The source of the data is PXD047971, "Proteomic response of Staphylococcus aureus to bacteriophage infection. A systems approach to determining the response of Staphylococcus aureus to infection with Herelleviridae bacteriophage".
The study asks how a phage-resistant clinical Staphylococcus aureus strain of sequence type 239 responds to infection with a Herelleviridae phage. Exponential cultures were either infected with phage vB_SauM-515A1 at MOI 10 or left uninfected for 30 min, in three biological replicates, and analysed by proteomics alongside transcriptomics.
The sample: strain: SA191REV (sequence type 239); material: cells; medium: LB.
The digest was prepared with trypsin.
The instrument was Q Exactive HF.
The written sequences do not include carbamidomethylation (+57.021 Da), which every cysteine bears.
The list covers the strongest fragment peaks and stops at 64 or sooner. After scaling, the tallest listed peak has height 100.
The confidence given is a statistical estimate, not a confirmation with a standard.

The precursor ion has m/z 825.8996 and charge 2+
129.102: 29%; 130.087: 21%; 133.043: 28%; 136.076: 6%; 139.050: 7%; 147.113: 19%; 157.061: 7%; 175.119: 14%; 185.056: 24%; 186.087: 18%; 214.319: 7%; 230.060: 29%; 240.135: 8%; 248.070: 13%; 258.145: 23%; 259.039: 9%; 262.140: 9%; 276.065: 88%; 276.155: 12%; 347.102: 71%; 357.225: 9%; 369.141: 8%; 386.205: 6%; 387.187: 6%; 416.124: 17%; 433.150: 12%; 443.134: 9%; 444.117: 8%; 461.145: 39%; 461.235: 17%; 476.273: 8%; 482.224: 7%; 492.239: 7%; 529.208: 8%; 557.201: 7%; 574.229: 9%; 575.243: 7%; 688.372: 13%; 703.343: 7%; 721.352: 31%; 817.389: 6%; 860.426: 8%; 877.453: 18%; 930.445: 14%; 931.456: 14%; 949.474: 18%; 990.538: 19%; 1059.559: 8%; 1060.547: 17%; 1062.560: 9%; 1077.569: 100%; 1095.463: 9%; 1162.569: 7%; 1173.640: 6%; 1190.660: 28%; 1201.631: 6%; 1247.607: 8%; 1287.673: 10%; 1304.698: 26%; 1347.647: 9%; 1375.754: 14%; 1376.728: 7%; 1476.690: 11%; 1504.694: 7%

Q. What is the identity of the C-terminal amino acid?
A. Lysine, written K.

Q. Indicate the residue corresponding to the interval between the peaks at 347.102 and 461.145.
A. Gap: 114.043 | Match: asparagine (N) | Residue mass: 114.043

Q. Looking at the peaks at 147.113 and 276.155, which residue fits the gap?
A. The observed gap, 129.042, agrees with the residue mass of glutamate (E), 129.043.

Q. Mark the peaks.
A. 147.113 [y1], 276.155 [y2], 461.235 [y4], 721.352 [y6], 877.453 [y7], 990.538 [y8], 1077.569 [y9], 1190.660 [y10], 1304.698 [y11], 688.372 [y12 2+], 276.065 [b2], 347.102 [b3], 461.145 [b4], 574.229 [b5], 930.445 [b8], 1504.694 [b13], 129.102 [y1-H2O], 130.087 [y1-NH3], 258.145 [y2-H2O], 386.205 [y3-H2O], 387.187 [y3-NH3], 703.343 [y6-H2O], 860.426 [y7-NH3], 1059.559 [y9-H2O], 1060.547 [y9-NH3], 1287.673 [y11-NH3], 443.134 [b4-H2O], 444.117 [b4-NH3], 557.201 [b5-NH3], 133.043 [a1], 248.070 [a2], 433.150 [a4], 1476.690 [a13], 817.389 [precursor-NH3 2+], 186.087 [internal AN], 357.225 [internal SLR], 575.243 [internal PYGQE], 136.076 [immonium Y], 931.456 [b8 M+1]

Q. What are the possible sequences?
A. CDANISLRPYGQEK
P(correct): 0.99

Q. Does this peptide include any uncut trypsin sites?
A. None were missed.